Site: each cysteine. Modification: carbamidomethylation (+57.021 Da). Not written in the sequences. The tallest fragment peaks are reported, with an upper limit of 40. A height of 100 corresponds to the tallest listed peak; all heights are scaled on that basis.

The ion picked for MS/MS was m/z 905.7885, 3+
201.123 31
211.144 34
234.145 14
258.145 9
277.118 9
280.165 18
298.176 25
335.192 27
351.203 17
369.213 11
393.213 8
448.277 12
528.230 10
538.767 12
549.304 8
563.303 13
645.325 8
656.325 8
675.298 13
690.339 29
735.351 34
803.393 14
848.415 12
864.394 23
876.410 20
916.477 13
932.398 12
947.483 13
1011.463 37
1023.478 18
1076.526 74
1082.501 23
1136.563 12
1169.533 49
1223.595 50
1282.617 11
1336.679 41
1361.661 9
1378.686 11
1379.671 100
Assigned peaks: y(2) +SK at 234.145, y(3) +T at 335.192, y(4) +I at 448.277, y(5) +N[Deamidated] at 563.303, y(7) +GD at 735.351, y(8) +E at 864.394, y(9) +F at 1011.463, y(10) +A at 1082.501, y(11) +S at 1169.533, y(12) +L at 1282.617, y(13) +P at 1379.671, y(13) 2+ at 690.339, b(2) +TV at 201.123, b(3) +G at 258.145, b(5) +YK at 549.304, b(8) +PSD at 848.415, b(9) +V at 947.483, b(10) +E at 1076.526, b(10) 2+ at 538.767, b(11) +F at 1223.595, b(12) +I at 1336.679, y(13)-H2O at 1361.661, IP internal at 211.144, EF internal at 277.118, PLS-H2O internal at 280.165, PLS internal at 298.176, PLSA internal at 369.213, PSDVE internal at 528.230, PLSAFE internal at 645.325, PSDVEF internal at 675.298
Sequence: TVGYKPSDVEFIPLSAFEGDN[Deamidated]ITSK [very strong, 99%]
Modifications: deamidation on N21
Theoretical neutral mass: 2714.3327 Da
Bond coverage: 18 of 24
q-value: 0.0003
Source protein: Elongation factor 1-alpha (tuf, O27132)
Protein positions: 161-185
Species: Methanothermobacter thermautotrophicus
Order taken from the database: T1-V2, Y4-K5, P6-D8, G19-D20, S24-K25

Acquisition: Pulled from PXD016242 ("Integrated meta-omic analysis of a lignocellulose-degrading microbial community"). Experimental condition: organism: SEM1b microbial consortium (Ruminiclostridium thermocellum, Coprothermobacter proteolyticus, Methanothermobacter thermautotrophicus and others); material: cells from culture; medium: spruce cellulose medium; time: 23 h. Protease: trypsin. The mass spectrometer used was Q Exactive, with HCD as the fragmentation method.